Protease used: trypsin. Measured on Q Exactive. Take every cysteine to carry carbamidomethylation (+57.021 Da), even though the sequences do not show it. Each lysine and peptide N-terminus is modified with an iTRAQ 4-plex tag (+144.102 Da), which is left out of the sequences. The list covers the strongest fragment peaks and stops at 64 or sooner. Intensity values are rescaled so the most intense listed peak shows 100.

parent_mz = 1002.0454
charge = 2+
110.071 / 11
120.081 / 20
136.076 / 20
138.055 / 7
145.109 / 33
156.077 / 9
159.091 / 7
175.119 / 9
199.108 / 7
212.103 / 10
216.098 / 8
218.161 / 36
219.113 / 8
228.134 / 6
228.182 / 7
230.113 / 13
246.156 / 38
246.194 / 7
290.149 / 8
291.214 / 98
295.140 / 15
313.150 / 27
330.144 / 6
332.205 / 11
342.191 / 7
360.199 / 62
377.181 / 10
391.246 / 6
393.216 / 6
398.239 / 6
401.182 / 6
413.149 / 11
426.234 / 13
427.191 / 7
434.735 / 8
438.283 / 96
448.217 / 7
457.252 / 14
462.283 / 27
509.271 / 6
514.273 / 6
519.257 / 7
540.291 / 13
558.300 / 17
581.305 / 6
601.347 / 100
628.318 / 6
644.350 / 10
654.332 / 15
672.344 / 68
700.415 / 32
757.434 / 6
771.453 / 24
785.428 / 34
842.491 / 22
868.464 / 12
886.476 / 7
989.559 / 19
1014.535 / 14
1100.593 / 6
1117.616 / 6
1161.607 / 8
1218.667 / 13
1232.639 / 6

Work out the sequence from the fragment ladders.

The precursor ion at m/z 1002.0454 carries charge 2+, so its neutral mass is 2002.076 Da.

y ladder as read from the C-terminus, with water plus a proton (19.018) as the base:
y1 291.214: +272.196 = K(+144.10)
y2 438.283: +147.069 = F
y3 601.347: +163.064 = Y
y4 700.415: +99.068 = V
y5 771.453: +71.038 = A
y6 842.491: +71.038 = A
y7 989.559: +147.068 = F
y8 1117.616: +128.057 = Q
y9 1218.667: +101.051 = T
End of the y ladder to MH+: 784.42 = a stretch of undetermined residues

The b-ion series, read from the N-terminus, with a start of 1.007 (one proton):
b1 246.156: +245.149 = T with the terminal +144.10
b2 360.199: +114.043 = N
b3 457.252: +97.053 = P
b4 558.300: +101.048 = T
b5 672.344: +114.044 = N
b6 785.428: +113.084 = L/I
b7 886.476: +101.048 = T
b8 1014.535: +128.059 = Q
b9 1161.607: +147.072 = F
b10 1232.639: +71.032 = A

The matched sequence, TNPTNITQFAAVYFK, has a theoretical mass of 2002.077 Da. The ladders do not distinguish L from I.

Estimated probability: 99%
What each peak is: 601.347 = y3+ | 291.214 = y1+ | 438.283 = y2+ | 672.344 = b5+ | 360.199 = b2+ | 246.156 = b1+ | 218.161 = a1+ | 785.428 = b6+ | 145.109 = whole tag | 700.415 = y4+ | 313.150 = internal NPT | 771.453 = y5+ | 842.491 = y6+ | 136.076 = Imm-Y | 120.081 = Imm-F | 989.559 = y7+ | 558.300 = b4+ | 295.140 = internal NPT-H2O | 654.332 = b5-H2O+ | 1014.535 = b8+ | 457.252 = b3+ | 230.113 = internal TQ | 426.234 = internal PTNI | 540.291 = b4-H2O+ | 1218.667 = y9+ | 868.464 = b7-H2O+ | 332.205 = a2+ | 377.181 = internal TQF | 212.103 = internal NP | 644.350 = a5+ | 290.149 = internal FAA | 216.098 = internal TN | 219.113 = internal FA | 1161.607 = b9+ | 199.108 = internal PT | 342.191 = b2-H2O+ | 427.191 = internal NPTN | 886.476 = b7+ | 448.217 = internal TQFA | 757.434 = a6+ | 228.134 = internal NI | 1100.593 = y8-NH3+ | 1232.639 = b10+ | 1117.616 = y8+